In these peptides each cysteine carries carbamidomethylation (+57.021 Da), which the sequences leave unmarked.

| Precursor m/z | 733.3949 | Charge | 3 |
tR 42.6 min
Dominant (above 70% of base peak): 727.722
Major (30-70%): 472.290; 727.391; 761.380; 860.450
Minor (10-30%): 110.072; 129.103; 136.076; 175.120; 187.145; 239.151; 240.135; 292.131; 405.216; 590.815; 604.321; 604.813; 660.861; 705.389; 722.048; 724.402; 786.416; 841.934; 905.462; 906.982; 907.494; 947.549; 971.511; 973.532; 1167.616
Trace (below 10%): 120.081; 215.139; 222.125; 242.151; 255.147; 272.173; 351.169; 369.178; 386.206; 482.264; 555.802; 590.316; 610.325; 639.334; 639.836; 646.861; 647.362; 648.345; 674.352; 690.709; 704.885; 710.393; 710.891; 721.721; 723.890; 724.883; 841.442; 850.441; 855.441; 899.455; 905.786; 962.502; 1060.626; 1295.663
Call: QKELQYLQGHLVSSDLSPR - 99%
Modifications: none
Elemental formula: C96H156N28O31
Calculated monoisotopic mass: 2197.1491 Da
Backbone bonds with an ion: 16 of 18
Neutral mass: 2197.163 Da
Fragment ions: 175.120 [y(1)], 272.173 [y(2)], 472.290 [y(4)], 674.352 [y(6)], 761.380 [y(7)], 860.450 [y(8)], 973.532 [y(9)], 555.802 [y(10) 2+], 1167.616 [y(11)], 1295.663 [y(12)], 648.345 [y(12) 2+], 704.885 [y(13) 2+], 786.416 [y(14) 2+], 850.441 [y(15) 2+], 906.982 [y(16) 2+], 971.511 [y(17) 2+], 690.709 [y(18) 3+], 386.206 [b(3)], 255.147 [y(2)-NH3], 639.334 [y(12)-H2O 2+], 639.836 [y(12)-NH3 2+], 841.442 [y(15)-H2O 2+], 841.934 [y(15)-NH3 2+], 962.502 [y(17)-H2O 2+], 239.151 [b(2)-H2O], 240.135 [b(2)-NH3], 369.178 [b(3)-NH3], 482.264 [b(4)-NH3], 610.325 [b(5)-NH3], 604.321 [b(10)-H2O 2+], 604.813 [b(10)-NH3 2+], 660.861 [b(11)-H2O 2+], 710.393 [b(12)-H2O 2+], 710.891 [b(12)-NH3 2+], 855.441 [b(15)-NH3 2+], 727.391 [prec-H2O 3+], 727.722 [prec-NH3 3+], 242.151 [internal-LQ], 292.131 [internal-QY], 405.216 [internal-LQY], 110.072 [imm(H)], 136.076 [imm(Y)], 705.389 [y(13) 2+ iso1]

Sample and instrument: This one is from Homo sapiens. The enzyme used for digestion was trypsin. Peptide fragmentation: HCD.